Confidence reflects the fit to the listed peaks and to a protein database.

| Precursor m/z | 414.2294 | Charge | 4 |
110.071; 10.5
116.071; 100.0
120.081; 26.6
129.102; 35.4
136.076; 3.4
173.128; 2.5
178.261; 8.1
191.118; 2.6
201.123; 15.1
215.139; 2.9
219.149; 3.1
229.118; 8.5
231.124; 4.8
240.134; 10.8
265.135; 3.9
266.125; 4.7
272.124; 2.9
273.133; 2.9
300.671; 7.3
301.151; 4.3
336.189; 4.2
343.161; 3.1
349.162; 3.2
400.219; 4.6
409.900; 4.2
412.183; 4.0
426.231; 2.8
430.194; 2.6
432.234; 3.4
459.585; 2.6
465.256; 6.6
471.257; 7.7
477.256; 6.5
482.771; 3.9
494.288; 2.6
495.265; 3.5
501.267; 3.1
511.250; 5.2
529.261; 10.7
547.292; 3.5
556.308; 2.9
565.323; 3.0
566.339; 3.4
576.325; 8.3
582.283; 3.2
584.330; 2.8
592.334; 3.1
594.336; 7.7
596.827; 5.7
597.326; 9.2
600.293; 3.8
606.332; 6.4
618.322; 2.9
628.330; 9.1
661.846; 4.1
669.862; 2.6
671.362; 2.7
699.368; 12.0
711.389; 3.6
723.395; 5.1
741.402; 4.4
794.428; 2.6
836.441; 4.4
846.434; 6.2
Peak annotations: 116.07 = y1 | 215.14 = y2 | 229.12 = b2 | 529.26 = b5 | 265.14 = b5 2+ | 628.33 = b6 | 699.37 = b7 | 846.43 = b8 | 669.86 = b12 2+ | 426.23 = y4-H2O | 511.25 = b5-H2O | 596.83 = b11-H2O 2+ | 201.12 = a2 | 501.27 = a5 | 266.13 = internal-HQ | 272.12 = internal-GDV | 301.15 = internal-KGD | 343.16 = internal-GDVA | 400.22 = internal-KGDV | 430.19 = internal-EKGD | 495.27 = internal-KHQT | 110.07 = immonium H | 120.08 = immonium F
Ranking:
- VEKGDVAFVKHQTVP	99%
PTMs: none
Formula: C75H120N20O22
Calculated mass: 1652.8886 Da
Error: -0.1 ppm
Share of listed intensity explained: 54%
Taxon: Homo sapiens
Order not fixed by the main ion series: V1-E2, K3-D5, V9-Q12

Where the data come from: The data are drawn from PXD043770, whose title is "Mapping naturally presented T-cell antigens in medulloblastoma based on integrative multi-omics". Organism: Homo sapiens. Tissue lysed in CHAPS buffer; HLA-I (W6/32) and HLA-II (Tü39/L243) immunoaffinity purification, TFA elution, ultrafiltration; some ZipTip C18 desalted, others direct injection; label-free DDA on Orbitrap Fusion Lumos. Conditions of this sample: material: brain tumor tissue; clinical group: medulloblastoma; extract: HLA class II immunoprecipitation (Tü39 and L243). The experiment did not involve protease digestion of the sample. MS2 spectra: HCD, acquired on Orbitrap Fusion Lumos.